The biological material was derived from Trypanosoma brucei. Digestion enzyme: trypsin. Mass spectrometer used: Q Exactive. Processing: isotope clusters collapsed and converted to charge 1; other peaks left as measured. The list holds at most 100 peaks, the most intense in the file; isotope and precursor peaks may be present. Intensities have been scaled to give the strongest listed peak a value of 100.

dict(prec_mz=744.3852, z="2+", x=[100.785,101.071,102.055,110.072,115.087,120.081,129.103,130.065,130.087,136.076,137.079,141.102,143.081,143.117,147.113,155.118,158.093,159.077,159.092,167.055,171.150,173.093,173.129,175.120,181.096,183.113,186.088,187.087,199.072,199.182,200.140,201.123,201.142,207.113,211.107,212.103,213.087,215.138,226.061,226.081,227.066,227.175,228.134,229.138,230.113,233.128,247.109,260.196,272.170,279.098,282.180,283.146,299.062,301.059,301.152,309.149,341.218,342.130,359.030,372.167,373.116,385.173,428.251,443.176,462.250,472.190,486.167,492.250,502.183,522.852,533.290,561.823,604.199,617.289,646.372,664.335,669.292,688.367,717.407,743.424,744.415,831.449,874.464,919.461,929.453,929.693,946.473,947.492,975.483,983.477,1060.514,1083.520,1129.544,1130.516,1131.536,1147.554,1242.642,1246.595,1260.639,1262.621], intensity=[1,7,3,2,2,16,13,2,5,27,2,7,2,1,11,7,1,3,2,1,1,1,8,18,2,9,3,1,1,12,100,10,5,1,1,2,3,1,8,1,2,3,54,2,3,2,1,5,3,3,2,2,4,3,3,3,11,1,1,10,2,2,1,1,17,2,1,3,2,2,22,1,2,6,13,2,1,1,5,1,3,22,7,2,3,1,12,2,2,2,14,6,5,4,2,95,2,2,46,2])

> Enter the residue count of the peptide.
A total of 14 residues.

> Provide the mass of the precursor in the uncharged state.
The expression (m/z − 1.00728) × 2 evaluates to 1486.756 Da.

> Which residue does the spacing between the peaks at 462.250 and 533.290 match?
For a gap of 71.040, the match is alanine (A), with residue mass 71.037.

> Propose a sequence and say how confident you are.
NIISNDNAIAGMVR
Confidence in the match: near certain
Other candidates: n/a

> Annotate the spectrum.
158.093 is y1-NH3, 173.129 is internal IS-CO, 175.120 is y1, 183.113 is internal IS-H2O, 186.088 is internal NA, 199.182 is internal II-CO, 200.140 is a2, 201.123 is internal IS, 201.142 is a2 iso1, 211.107 is b2-NH3, 227.175 is internal II, 228.134 is b2, 229.138 is b2 iso1, 341.218 is b3, 428.251 is b4, 462.250 is y4, 533.290 is y5, 646.372 is y6, 717.407 is y7, 831.449 is y8, 929.453 is y9-NH3, 946.473 is y9, 1060.514 is y10, 1129.544 is y11-H2O, 1130.516 is y11-NH3, 1147.554 is y11, 1260.639 is y12

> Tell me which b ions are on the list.
b2, b3 and b4.

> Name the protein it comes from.
TRAF3-interacting protein 1 C-terminal domain-containing protein (Tb10.70.7880, Q38CJ3), residues 562 to 575.